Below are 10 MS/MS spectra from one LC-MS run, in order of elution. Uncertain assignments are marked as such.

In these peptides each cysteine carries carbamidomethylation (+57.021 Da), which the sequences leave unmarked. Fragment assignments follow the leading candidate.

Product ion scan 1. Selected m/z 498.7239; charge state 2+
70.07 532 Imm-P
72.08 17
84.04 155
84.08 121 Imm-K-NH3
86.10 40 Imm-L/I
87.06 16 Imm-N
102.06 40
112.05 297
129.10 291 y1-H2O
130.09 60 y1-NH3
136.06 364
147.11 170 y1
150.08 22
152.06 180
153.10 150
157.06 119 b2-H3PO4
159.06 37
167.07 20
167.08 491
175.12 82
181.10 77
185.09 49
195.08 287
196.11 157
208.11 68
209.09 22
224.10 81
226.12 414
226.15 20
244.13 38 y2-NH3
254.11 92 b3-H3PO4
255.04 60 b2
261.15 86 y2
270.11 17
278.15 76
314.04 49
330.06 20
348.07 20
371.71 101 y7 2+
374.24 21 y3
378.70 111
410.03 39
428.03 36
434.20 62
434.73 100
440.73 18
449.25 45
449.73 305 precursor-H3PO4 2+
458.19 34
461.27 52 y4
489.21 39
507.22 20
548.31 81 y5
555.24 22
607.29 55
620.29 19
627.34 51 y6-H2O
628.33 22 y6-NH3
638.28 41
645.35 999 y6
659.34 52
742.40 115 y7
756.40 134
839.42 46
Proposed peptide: SS[Phospho]PPSSLNK
Chance of being right: 0.80
Next best: S[Phospho]SPPSSLNK, probability 0.15
These differ only in where the modification sits.
Precursor neutral mass: 995.433 Da

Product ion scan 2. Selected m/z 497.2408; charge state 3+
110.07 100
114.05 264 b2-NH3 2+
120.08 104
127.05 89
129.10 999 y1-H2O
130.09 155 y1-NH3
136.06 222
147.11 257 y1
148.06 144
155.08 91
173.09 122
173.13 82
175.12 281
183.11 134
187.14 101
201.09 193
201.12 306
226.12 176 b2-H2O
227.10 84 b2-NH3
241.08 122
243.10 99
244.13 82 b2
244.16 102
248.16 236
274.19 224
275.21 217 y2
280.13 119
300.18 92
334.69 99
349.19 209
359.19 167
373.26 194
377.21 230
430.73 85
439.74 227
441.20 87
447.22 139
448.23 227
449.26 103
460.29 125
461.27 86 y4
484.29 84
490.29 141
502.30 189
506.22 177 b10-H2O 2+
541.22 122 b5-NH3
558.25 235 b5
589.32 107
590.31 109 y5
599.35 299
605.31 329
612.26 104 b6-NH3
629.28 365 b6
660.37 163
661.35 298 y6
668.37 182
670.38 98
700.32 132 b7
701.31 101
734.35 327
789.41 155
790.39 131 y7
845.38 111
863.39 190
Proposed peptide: KDDAQAAEAEAN[Deamidated]KK
Chance of being right: 0.85
Next best: KDDAQAAEAEANKK with an M+1 precursor, probability 0.10
Cleavages seen: 9 of 13
Precursor neutral mass: 1488.701 Da

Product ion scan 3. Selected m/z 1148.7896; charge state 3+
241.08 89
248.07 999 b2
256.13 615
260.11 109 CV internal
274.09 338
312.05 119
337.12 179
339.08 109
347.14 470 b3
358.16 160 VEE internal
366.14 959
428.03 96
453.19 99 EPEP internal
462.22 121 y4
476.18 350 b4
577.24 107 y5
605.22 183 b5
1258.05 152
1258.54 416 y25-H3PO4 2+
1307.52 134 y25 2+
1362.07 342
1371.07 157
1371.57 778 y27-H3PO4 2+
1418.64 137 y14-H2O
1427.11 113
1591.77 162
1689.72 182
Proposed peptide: SCVEEPEPEPEAT[Phospho]EGDGDKKGN[Deamidated]AEGSSDEEGK
Chance of being right: 0.30
Next best: SCVEEPEPEPEATEGDGDKKGNAEGS[Phospho]SDEEGK with an M+1 precursor, probability 0.15; SCVEEPEPEPEATEGDGDKKGNAEGSS[Phospho]DEEGK with an M+1 precursor, probability 0.15; none of these, probability 0.40
Precursor neutral mass: 3443.347 Da

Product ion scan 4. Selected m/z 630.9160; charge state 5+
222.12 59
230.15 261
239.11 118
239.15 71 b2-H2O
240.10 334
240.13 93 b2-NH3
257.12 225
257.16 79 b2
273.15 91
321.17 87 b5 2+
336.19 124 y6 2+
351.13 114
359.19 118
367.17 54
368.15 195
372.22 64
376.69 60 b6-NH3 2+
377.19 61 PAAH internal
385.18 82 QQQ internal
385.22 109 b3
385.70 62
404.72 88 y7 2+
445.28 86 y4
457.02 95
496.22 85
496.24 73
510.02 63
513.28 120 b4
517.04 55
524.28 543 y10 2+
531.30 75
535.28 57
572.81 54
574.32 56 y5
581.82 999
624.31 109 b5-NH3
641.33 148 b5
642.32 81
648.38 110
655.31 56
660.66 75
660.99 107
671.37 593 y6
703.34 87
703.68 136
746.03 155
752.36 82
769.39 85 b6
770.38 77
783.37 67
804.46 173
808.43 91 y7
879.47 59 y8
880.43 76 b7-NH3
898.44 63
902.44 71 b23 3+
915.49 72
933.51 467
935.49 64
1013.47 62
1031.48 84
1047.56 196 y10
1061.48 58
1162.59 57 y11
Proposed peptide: KQQQQQQQQQQQQGHKDPAAHPEGQLK with an M+1 precursor
Chance of being right: 0.30
Next best: KQQQQQQ[Deamidated]QQQQQQGHKDPAAHPEGQLK, probability 0.25; KQQQQQ[Deamidated]QQQQQQQGHKDPAAHPEGQLK, probability 0.10; none of these, probability 0.35
Precursor neutral mass: 3149.544 Da (M+1 peak)

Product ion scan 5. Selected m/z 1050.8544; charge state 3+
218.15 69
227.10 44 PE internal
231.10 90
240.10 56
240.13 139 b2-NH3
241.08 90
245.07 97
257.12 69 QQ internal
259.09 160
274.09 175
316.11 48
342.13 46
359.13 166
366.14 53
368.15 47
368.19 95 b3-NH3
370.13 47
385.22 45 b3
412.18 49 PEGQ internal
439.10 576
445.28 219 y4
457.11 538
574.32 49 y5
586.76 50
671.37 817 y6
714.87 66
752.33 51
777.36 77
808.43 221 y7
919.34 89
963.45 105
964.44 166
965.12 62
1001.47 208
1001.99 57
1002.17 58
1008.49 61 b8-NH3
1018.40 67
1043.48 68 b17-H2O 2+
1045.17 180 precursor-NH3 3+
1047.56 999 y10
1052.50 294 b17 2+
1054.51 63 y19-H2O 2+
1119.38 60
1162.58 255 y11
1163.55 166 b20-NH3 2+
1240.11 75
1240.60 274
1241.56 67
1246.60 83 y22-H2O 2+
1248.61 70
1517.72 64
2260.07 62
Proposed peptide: KQQQQQQQQQ[Deamidated]QQQGHKDPAAHPEGQLK
Chance of being right: 0.10
Next best: KQQQQQQQQQQ[Deamidated]QQGHKDPAAHPEGQLK, probability 0.10; KQQQQQQQQQQQ[Deamidated]QGHKDPAAHPEGQLK, probability 0.10; KQQQQQQQQQQQQ[Deamidated]GHKDPAAHPEGQLK, probability 0.10; none of these, probability 0.60
Precursor neutral mass: 3149.541 Da

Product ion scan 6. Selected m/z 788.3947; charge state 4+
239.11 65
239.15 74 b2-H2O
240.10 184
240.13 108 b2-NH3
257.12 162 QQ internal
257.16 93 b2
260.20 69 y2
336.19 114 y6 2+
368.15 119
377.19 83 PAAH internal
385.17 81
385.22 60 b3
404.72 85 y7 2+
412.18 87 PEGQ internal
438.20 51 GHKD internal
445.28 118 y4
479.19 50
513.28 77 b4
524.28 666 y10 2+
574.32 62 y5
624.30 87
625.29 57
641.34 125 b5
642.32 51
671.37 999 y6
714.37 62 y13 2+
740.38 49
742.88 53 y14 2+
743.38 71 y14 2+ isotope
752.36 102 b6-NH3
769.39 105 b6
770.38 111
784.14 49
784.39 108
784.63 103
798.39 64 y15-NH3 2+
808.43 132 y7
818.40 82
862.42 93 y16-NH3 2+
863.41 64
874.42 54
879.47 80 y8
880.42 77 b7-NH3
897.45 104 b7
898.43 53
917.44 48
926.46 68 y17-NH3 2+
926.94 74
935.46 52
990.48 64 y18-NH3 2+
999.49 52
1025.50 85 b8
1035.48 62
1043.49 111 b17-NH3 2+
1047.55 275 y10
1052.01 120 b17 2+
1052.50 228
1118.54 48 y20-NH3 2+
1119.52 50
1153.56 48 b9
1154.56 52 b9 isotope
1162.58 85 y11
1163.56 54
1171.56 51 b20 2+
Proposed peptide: KQQQQQQQQQQQQGHKDPAAHPEGQLK with an M+1 precursor
Chance of being right: 0.25
Next best: KQQQQQQQQQQ[Deamidated]QQGHKDPAAHPEGQLK, probability 0.20; KQQQQQQQQQQQQ[Deamidated]GHKDPAAHPEGQLK, probability 0.20; KQQQQQQQQQQQ[Deamidated]QGHKDPAAHPEGQLK, probability 0.20; none of these, probability 0.15
Precursor neutral mass: 3149.550 Da (M+1 peak)

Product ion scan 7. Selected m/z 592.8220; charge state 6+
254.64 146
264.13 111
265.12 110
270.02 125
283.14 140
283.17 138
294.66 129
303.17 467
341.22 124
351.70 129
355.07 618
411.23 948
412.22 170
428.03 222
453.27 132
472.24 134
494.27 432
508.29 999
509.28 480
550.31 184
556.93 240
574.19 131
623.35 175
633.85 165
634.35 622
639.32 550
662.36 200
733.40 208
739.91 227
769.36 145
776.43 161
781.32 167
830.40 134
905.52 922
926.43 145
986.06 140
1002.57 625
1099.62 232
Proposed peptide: not identified
Precursor neutral mass: 3550.888 Da

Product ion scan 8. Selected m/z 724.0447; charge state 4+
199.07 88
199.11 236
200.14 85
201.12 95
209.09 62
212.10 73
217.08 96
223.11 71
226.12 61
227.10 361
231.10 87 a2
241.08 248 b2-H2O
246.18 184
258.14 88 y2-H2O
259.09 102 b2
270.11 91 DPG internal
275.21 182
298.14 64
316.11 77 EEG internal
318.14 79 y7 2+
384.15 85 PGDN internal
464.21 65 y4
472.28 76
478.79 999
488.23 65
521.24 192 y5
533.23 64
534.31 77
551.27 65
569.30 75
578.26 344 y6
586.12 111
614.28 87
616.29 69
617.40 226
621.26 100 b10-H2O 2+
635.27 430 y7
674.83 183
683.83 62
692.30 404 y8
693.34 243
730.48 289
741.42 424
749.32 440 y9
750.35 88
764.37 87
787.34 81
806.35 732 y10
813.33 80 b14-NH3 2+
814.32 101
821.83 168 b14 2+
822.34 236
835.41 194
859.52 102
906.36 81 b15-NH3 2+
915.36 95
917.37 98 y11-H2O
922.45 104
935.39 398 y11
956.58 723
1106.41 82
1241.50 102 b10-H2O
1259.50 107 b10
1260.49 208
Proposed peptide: EEDDNEKRQDPGDNWEEGGGGGGGMEK with an M+1 precursor
Chance of being right: 0.45
Next best: EEDDNEKRQDPGDN[Deamidated]WEEGGGGGGGMEK, probability 0.20; EEDDN[Deamidated]EKRQDPGDNWEEGGGGGGGMEK, probability 0.10; EEDDNEKRQ[Deamidated]DPGDNWEEGGGGGGGMEK, probability 0.05; none of these, probability 0.20
Precursor neutral mass: 2892.150 Da (M+1 peak)

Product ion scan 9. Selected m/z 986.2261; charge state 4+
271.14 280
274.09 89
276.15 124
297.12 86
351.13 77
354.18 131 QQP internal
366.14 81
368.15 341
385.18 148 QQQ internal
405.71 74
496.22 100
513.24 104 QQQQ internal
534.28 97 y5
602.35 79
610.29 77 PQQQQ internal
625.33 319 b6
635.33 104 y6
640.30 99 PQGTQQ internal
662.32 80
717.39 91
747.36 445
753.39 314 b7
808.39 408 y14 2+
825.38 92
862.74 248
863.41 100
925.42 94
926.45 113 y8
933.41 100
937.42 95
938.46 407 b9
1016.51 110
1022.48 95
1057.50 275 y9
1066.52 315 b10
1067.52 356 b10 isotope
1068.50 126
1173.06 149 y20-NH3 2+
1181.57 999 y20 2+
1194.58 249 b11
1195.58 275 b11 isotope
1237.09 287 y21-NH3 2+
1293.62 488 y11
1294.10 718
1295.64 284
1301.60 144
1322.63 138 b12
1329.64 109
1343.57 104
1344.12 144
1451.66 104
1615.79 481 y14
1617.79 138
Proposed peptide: IPQGTQQGQQQQQQPQQQQHPPQHVMQYTNTATK with an M+2 precursor
Chance of being right: 0.70
Next best: IPQGTQQGQQQQQ[Deamidated]QPQQQQHPPQHVMQYTNTATK with an M+1 precursor, probability 0.05; IPQGTQQGQQQQQQ[Deamidated]PQQQQHPPQHVMQYTNTATK with an M+1 precursor, probability 0.05; IPQGTQQGQQQQ[Deamidated]QQPQQQQHPPQHVMQYTNTATK with an M+1 precursor, probability 0.05; none of these, probability 0.15
A deamidated peptide is hard to tell from a heavier isotope of the unmodified one.
Precursor neutral mass: 3940.875 Da (M+2 peak)

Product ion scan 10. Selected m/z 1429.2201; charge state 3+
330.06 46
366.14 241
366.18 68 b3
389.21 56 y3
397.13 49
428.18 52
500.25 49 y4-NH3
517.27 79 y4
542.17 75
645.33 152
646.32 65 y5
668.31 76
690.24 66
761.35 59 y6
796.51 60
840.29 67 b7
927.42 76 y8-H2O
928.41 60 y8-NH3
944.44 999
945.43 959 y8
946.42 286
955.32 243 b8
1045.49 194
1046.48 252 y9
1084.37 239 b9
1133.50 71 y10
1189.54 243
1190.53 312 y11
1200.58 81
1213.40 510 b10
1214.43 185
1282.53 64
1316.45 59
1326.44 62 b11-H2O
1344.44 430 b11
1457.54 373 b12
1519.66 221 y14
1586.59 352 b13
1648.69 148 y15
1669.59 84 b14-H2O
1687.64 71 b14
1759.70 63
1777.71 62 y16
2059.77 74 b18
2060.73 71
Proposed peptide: DLHDDDEDEEMLETADGESM[Oxidation]NTEESNQGSTPSDQ[Deamidated]QQNK
Chance of being right: 0.75
Next best: DLHDDDEDEEMLETADGESM[Oxidation]NTEESNQGSTPSDQQ[Deamidated]QNK, probability 0.05; DLHDDDEDEEMLETADGESM[Oxidation]NTEESN[Deamidated]QGSTPSDQQQNK, probability 0.05; none of these, probability 0.15
These differ only in where the modification sits.
Precursor neutral mass: 4284.638 Da

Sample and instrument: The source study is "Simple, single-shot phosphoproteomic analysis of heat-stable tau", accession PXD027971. The study covers Macaca mulatta and Rattus norvegicus. Experimental condition: material: dorsolateral prefrontal cortex; time: 19.5 years of age; age group: aged, low tau phosphorylation; extract: heat-stable fraction, TiO2 phosphopeptide enrichment. Protease for the digest: trypsin. The instrument was Q Exactive.